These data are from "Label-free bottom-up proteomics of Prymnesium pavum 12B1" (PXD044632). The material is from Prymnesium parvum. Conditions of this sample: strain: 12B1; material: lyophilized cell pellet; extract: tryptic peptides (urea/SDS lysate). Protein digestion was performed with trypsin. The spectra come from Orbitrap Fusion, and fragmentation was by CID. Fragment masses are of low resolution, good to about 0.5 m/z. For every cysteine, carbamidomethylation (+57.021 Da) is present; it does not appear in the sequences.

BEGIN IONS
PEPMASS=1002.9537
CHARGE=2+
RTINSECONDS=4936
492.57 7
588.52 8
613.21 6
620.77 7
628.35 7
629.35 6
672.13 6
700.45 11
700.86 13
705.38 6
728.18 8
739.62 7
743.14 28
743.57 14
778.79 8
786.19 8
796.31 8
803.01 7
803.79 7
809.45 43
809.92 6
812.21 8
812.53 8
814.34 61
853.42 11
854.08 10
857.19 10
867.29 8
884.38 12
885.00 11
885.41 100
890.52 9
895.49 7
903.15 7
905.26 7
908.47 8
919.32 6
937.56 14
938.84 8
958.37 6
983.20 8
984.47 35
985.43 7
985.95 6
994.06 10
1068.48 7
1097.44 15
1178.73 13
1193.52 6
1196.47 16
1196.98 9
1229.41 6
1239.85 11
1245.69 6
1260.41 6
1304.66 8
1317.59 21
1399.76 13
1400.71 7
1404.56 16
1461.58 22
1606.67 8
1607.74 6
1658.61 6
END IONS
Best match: TSELLGSGYCQPGYYGPR (confidence 0.90)
Formula: C88H129N23O29S | Theoretical neutral mass: 2003.9047 Da | Bond coverage: 7 of 17 | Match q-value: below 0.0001 | From protein: Receptor ligand binding region domain-containing protein (AB1Y20_016052, A0AB34JYF9) | Residues: 1524-1541 | Residues the ladder does not order: T1-L5, P12-R18
Assignments:
809.45 y7
937.56 y8 +Q
1097.44 y9 +C
1260.41 y10 +Y
1317.59 y11 +G
1404.56 y12 +S
1461.58 y13 +G
908.47 b9
1068.48 b10 +C
1196.47 b11 +Q
890.52 b9-18
994.06 precursor-18^2+